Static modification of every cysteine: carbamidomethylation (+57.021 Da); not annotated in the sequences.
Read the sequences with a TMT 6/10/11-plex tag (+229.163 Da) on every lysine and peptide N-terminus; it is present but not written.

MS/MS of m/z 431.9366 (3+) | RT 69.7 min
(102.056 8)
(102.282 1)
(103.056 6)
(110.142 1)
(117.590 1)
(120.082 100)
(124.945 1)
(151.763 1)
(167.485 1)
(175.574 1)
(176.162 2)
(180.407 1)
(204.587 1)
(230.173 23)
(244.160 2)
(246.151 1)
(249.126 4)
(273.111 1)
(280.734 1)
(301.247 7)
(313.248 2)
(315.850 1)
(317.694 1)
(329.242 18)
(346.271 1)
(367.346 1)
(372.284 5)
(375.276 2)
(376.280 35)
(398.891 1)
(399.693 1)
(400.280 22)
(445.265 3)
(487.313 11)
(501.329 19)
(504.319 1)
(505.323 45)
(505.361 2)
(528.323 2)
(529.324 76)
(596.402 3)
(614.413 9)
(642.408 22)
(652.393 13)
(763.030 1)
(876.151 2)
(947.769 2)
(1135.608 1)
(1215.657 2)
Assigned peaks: 376.280 y1, 505.323 y2, 652.393 y3, 329.242 b1, 400.280 b2, 529.324 b3, 642.408 b4, 487.313 y2-H2O, 244.160 y2-H2O++, 317.694 y3-H2O++, 301.247 a1, 372.284 a2, 501.329 a3, 614.413 a4, 102.056 immonium E, 120.082 immonium F, 230.173 tag ion
Sequences that fit:
1. VAELFEK, very high
Calculated mass: 1292.7746 Da | Precursor mass error: +10.3 ppm | Stretches of unproven order: none

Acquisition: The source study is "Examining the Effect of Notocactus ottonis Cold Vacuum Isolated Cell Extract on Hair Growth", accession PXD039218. Topical application of a cactus (Notocactus ottonis) cell extract, minoxidil (positive control) or vehicle was tested for hair growth in mice. Back skin was sampled at 1, 2 and 3 weeks for TMT-based proteomics. Sample details: organism: Mus musculus; material: skin; treatment: vehicle (propylene glycol, ethanol, water); time: 1 week; fraction: 4. Proteolysis: trypsin. MS/MS on Q Exactive, fragmentation by HCD.